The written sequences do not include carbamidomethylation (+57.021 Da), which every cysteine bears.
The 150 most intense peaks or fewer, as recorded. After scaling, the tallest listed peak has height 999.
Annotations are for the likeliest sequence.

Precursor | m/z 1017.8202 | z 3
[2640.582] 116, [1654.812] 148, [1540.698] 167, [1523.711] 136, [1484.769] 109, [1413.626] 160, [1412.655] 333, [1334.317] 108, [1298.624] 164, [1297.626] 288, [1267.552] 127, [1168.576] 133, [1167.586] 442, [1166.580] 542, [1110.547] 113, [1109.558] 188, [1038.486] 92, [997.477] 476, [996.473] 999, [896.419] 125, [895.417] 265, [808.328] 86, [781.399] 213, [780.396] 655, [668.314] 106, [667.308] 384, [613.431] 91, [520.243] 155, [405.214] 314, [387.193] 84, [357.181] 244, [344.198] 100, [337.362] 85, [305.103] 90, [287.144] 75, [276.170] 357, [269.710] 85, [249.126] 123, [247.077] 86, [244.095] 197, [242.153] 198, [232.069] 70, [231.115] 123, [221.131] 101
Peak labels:
y2 276.17
y3 405.21
y4 520.24
y5 667.31
y6 780.40
y7 895.42
y8 996.47
y9 1109.56
y10 1166.58
y11 1297.63
y12 1412.66
y13 1540.70
b2 249.13
b2-H2O 231.12
b3-H2O 344.20
b11-H2O 1267.55
a2 221.13
internal LQ 242.15
internal QD 244.10
internal DM 247.08
internal LQD 357.18
internal GITD 387.19
y5 iso1 668.31
y6 iso1 781.40
y7 iso1 896.42
y8 iso1 997.48
y10 iso1 1167.59
y11 iso1 1298.62
Possible identities:
1. FTLEDSYDLNSILQDMGITDIFDETR (confidence 99%)
Formula: C133H203N31O49S | Share of listed intensity explained: 82% | Backbone bonds with an ion: 13 of 25 | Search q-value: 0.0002 | Protein: Serpin B12 (SERPINB12, Q96P63) | Protein's organism: Homo sapiens | Stretches of unproven order: F1-T2, L3-L13, T25-R26

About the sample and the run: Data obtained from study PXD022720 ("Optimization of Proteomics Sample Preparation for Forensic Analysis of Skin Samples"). Derived from Homo sapiens. The study optimizes protein extraction and tryptic digestion of pooled human epidermal skin for forensic proteomics. Conditions compare surfactants (RapiGest vs ProteaseMAX, at two concentrations), digestion time (3 vs 16 hours) and digestion temperature (37 vs 50 °C). Conditions of this sample: material: epidermal skin (pooled from donors); extract: ProteaseMAX surfactant; time: 16 h trypsin digestion; digestion temperature: 37 °C. Proteins were subjected to digestion with trypsin. Instrument: Q Exactive.